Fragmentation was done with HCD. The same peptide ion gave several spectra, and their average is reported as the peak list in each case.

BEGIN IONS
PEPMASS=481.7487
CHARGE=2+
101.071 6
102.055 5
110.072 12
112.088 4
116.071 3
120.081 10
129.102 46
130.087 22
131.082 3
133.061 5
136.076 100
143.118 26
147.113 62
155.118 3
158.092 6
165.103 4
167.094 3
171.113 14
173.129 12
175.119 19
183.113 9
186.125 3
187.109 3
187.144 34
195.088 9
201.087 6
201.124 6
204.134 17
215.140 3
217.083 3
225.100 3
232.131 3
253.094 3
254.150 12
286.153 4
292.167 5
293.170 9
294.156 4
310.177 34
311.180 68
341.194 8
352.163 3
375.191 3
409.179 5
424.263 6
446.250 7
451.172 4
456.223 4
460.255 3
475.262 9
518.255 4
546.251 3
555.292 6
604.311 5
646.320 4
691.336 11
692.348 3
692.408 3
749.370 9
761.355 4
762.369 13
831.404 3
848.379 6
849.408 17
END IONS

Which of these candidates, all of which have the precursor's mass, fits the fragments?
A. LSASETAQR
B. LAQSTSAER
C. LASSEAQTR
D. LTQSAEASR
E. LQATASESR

A - LSASETAQR. b and y ions matched in the spectrum: 7 for A, 3 for B, 5 for C, 3 for D and 2 for E.

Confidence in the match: 99%
Annotation: imm Q at 101.07, imm E at 102.06, imm R-NH3 at 112.09, y1-NH3 at 158.09, a2 at 173.13, y1 at 175.12, b2-H2O at 183.11, b2 at 201.12, b3-H2O at 254.15, y2-NH3 at 286.15, y4 at 475.26, y5 at 604.31, y6 at 691.34, y6 isotope at 692.35, y7 at 762.37, y8-H2O at 831.40, y8 at 849.41